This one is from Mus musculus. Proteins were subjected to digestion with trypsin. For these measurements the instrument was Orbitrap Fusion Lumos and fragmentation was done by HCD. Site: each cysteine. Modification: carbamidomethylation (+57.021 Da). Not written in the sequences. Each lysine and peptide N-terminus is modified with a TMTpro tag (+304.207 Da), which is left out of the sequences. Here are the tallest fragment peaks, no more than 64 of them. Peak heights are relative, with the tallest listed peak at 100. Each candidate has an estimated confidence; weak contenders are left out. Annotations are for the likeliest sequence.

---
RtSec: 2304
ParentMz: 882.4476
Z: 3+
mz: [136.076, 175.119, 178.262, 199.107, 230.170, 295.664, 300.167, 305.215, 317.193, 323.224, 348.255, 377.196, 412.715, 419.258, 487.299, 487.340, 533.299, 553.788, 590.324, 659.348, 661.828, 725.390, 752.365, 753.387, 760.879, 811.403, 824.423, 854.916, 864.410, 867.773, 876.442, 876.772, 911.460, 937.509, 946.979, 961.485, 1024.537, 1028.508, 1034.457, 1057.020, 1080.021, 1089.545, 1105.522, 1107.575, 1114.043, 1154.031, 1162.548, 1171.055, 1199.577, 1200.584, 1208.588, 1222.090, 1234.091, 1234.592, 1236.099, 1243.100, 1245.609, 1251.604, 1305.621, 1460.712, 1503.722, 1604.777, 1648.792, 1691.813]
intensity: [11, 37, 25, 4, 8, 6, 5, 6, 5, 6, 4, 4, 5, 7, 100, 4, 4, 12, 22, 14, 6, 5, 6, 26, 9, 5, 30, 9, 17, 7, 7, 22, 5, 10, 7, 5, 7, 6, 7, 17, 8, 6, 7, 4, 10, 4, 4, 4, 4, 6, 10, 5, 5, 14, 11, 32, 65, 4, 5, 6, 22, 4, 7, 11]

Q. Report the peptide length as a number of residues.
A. Its length is 22 residues.

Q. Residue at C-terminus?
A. Arginine (R).

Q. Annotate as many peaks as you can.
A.
m/z 175.119: y1
m/z 317.193: y3
m/z 487.299: y5
m/z 659.348: y7
m/z 553.788: y10++
m/z 661.828: y12++
m/z 760.879: y14++
m/z 811.403: y15++
m/z 854.916: y16++
m/z 911.460: y17++
m/z 946.979: y18++
m/z 1028.508: y19++
m/z 1057.020: y20++
m/z 1114.043: y21++
m/z 419.258: b1
m/z 533.299: b2
m/z 590.324: b3
m/z 753.387: b4
m/z 824.423: b5
m/z 937.509: b6
m/z 1024.537: b7
m/z 1080.021: b17++
m/z 1200.584: b20++
m/z 300.167: y3-NH3
m/z 961.485: y9-NH3
m/z 1089.545: y10-NH3
m/z 1305.621: y12-NH3
m/z 1503.722: y14-NH3
m/z 752.365: y14-NH3++
m/z 1604.777: y15-NH3
m/z 1691.813: y16-NH3
m/z 1105.522: y21-NH3++
m/z 1107.575: b8-H2O
m/z 725.390: a4
m/z 876.442: prec-H2O+++
m/z 876.772: prec-NH3+++
m/z 199.107: int(TP)
m/z 377.196: int(YRG)
m/z 136.076: imm. Y
m/z 305.215: cleaved tag

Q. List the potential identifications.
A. NNGYAISTPTSEQYRGDGIAAR
Estimated confidence: 99%

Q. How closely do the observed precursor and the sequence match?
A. Calculation gives m/z 882.4461, hence an error of +1.7 ppm.

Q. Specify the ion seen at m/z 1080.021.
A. Ion b17++ is the peak at m/z 1080.021: the first 17 residues (NNGYAISTPTSEQYRGD), charge 2+.

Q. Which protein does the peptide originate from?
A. 2-oxoisovalerate dehydrogenase subunit alpha, mitochondrial (Bckdha, P50136), residues 263 to 284.

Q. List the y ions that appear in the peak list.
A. y1, y3, y5, y7, y10, y12, y14, y15, y16, y17, y18, y19, y20 and y21.